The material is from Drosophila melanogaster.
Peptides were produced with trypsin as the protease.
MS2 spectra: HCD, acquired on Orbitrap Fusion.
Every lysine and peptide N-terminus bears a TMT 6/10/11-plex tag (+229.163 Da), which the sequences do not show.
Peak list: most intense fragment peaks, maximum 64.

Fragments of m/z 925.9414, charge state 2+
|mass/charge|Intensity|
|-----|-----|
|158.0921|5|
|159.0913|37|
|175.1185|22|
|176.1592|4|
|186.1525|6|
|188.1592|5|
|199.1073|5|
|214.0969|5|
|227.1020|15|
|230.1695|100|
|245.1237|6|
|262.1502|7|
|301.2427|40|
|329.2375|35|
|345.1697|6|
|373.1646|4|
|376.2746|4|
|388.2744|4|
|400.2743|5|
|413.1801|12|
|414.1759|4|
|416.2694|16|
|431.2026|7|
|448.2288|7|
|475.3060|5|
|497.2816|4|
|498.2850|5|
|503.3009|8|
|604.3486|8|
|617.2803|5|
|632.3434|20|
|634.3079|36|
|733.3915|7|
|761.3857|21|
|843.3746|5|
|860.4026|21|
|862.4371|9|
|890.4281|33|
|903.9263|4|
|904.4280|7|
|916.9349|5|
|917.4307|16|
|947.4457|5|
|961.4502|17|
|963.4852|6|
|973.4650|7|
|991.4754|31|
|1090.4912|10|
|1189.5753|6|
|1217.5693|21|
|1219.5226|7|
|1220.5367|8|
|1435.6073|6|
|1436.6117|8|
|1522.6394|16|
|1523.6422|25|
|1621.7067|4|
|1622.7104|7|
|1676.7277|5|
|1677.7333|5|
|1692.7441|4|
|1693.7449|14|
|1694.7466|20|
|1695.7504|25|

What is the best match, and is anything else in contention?
VSSEEETPEWWSR
Confidence: 0.99

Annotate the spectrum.
tag ion	230.1695
a1	301.2427
imm. W	159.0913
y4	634.3079
b1	329.2375
b6	890.4281
b7	991.4754
y12 iso1	1523.6422
y1	175.1185
b9	1217.5693
b5	761.3857
y6	860.4026
b4	632.3434
y7	961.4502
y12	1522.6394
b2	416.2694
precursor-NH3(2+)	917.4307
PE internal	227.1020
PEW internal	413.1801
y8	1090.4912
a6	862.4371
b3	503.3009
a4	604.3486
y11 iso1	1436.6117
y3	448.2288
a5	733.3915
b7-H2O	973.4650
y3-NH3	431.2026
y2	262.1502
a7	963.4852
a9	1189.5753
WW-CO internal	345.1697
y11	1435.6073
y2-NH3	245.1237
y6-NH3	843.3746
y1-NH3	158.0921
precursor-H2O(2+)	916.9349
a3	475.3060
TP internal	199.1073
y4-NH3	617.2803
WW internal	373.1646
a2	388.2744

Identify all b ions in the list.
b1, b2, b3, b4, b5, b6, b7 and b9.

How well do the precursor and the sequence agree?
The m/z should be 925.9416 in theory, so the error is -0.2 ppm.

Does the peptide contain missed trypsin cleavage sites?
The peptide contains none.

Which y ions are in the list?
y1, y2, y3, y4, y6, y7, y8, y11 and y12.